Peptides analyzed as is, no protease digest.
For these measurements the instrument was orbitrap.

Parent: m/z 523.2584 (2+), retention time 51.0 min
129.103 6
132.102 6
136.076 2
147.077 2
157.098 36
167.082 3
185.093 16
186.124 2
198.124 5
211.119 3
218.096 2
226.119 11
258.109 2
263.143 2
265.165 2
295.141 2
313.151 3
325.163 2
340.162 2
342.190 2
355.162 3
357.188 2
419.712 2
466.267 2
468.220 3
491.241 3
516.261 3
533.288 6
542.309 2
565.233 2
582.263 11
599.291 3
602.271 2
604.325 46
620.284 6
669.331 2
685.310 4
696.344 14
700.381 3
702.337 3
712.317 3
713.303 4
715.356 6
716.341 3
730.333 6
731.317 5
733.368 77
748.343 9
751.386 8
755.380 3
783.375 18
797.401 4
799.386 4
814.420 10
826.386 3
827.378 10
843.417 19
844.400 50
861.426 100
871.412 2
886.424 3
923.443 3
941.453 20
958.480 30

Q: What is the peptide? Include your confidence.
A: SPQEARNML
P(correct): 99%

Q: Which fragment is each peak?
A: 132.102 [y1] | 263.143 [y2] | 533.288 [y4] | 604.325 [y5] | 733.368 [y6] | 861.426 [y7] | 958.480 [y8] | 185.093 [b2] | 313.151 [b3] | 669.331 [b6] | 783.375 [b7] | 516.261 [y4-NH3] | 715.356 [y6-H2O] | 716.341 [y6-NH3] | 843.417 [y7-H2O] | 844.400 [y7-NH3] | 941.453 [y8-NH3] | 167.082 [b2-H2O] | 295.141 [b3-H2O] | 157.098 [a2] | 755.380 [a7] | 198.124 [internal-PQ-CO] | 226.119 [internal-PQ] | 258.109 [internal-QE] | 342.190 [internal-ARN] | 355.162 [internal-PQE] | 357.188 [internal-EAR] | 696.344 [internal-PQEARN]

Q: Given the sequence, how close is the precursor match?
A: Error in ppm: 0.0 (calculated m/z 523.2584).

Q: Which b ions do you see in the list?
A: b2, b3, b6 and b7.

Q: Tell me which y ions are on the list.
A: y1, y2, y4, y5, y6, y7 and y8.